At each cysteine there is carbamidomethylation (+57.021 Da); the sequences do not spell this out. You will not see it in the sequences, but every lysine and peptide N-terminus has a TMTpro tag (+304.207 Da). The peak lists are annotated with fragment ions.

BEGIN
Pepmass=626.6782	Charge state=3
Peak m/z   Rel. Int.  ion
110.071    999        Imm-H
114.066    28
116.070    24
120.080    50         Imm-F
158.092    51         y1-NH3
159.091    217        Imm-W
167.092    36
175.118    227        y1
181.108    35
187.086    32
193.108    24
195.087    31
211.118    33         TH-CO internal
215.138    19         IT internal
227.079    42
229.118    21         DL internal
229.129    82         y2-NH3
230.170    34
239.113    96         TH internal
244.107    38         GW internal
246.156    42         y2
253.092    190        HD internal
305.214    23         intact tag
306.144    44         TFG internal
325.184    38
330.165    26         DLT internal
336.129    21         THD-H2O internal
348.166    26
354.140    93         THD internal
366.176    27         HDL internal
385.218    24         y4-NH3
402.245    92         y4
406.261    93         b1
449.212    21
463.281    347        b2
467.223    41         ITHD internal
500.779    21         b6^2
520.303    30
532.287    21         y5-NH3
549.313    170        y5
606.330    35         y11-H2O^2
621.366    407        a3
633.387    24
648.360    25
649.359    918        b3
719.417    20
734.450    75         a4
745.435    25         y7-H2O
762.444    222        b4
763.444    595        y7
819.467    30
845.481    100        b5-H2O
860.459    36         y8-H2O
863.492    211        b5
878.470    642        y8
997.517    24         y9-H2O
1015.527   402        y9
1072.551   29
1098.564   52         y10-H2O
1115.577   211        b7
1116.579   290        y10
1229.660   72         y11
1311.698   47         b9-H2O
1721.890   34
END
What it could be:
1. TGWITHDLTFGVAR, probability 99%
Intensity explained: 93%
Cleavages seen: 11 of 13
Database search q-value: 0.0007
Order not shown by the fragments: L8-T9, G11-V12

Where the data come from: Digestion protease: trypsin. Recorded on Orbitrap Exploris 480. The peak lists were processed by MaxQuant, which moves fragments of known charge to their 1+ m/z.